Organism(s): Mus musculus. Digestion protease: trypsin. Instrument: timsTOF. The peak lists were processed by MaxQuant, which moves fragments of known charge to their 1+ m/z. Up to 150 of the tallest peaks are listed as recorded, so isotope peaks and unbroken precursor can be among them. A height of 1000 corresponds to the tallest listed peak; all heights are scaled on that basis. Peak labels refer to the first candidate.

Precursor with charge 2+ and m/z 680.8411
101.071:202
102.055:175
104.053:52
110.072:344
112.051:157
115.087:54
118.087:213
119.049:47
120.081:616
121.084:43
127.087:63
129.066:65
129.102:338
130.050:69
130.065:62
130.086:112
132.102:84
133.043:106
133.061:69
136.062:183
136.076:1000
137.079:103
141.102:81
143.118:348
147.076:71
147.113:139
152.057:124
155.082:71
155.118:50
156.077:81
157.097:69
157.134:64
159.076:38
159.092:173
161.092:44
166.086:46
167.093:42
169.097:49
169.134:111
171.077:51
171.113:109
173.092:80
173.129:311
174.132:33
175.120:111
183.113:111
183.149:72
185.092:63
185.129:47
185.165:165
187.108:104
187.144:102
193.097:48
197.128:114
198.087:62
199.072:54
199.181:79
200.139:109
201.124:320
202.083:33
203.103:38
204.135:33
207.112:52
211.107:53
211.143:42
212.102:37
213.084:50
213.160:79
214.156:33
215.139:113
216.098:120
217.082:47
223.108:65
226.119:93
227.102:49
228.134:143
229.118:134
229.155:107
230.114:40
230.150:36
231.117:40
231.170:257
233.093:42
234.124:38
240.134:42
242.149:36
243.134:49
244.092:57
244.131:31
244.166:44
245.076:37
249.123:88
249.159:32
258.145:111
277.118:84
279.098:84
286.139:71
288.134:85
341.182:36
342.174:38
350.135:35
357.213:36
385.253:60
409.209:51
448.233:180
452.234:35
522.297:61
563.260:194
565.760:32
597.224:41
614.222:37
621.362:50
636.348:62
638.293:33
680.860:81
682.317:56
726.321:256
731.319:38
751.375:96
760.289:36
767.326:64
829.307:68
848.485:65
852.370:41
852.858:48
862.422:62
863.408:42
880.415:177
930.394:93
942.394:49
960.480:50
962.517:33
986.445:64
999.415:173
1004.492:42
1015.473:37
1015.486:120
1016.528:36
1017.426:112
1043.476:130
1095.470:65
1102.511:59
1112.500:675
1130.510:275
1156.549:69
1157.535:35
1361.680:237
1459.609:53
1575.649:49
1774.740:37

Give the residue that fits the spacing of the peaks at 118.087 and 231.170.
Gap of 113.083 observed, consistent with residue mass 113.084 for leucine or isoleucine (L/I).

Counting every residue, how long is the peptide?
Number of residues: 12.

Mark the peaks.
ion	m/z
immonium Y	136.076
b10-H2O	1112.500
a2	143.118
immonium H	110.072
b10	1130.510
y2	231.170
y1	118.087
b8	880.415
immonium E	102.055
b9	1043.476
a9	1015.486
b2	171.113
immonium Y+i	137.079
b7	751.375
y2-H2O	213.160
b6	636.348
a10	1102.511
b10(2+)	565.760

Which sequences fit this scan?
IGITNHDEYSLV
Match confidence: 99%

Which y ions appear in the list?
y1 and y2.

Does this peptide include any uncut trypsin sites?
No site was missed.

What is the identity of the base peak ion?
For m/z 136.076, the assignment is immonium Y: the immonium ion of tyrosine.